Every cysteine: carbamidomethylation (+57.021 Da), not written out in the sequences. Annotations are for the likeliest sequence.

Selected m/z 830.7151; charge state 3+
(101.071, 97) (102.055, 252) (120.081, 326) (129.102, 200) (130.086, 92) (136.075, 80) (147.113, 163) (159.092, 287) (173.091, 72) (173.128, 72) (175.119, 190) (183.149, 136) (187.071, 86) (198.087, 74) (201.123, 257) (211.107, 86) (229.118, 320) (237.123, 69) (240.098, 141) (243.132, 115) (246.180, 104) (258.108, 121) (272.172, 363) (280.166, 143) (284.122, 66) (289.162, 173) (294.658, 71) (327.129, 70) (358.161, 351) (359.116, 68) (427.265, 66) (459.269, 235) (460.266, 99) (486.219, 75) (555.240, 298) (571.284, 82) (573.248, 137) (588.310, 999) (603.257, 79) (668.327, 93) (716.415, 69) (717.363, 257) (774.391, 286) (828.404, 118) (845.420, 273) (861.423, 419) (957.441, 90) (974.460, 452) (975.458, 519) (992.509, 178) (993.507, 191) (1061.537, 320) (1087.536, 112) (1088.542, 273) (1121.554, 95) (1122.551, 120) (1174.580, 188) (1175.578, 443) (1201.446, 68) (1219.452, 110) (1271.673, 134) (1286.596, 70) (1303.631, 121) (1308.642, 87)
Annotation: {"immonium Q": 101.07, "immonium E": 102.06, "immonium W": 159.09, "b2": 173.09, "y1": 175.12, "y4-H2O^2": 237.12, "b3-H2O": 284.12, "y5^2": 294.66, "y5-NH3": 571.28, "y5": 588.31, "b6": 603.26, "y6": 774.39, "y7": 861.42, "y9": 1061.54, "b11-H2O": 1201.45, "b11": 1219.45, "y11": 1271.67}
Proposed peptide: ATETAEEEDDQPLSLSWPTNTR (90%)
Formula: C104H160N28O43 | Calculated mass: 2489.1194 Da | Precursor mass error: +1.6 ppm | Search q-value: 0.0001 | Species: Mus musculus | Precursor neutral mass: 2489.123 Da

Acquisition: The material is from Mus musculus. Experimental condition: genotype: wild type; material: forebrain; extract: integral membrane fraction (carbonate-extracted); time: adult. Enzyme used for proteolysis: trypsin.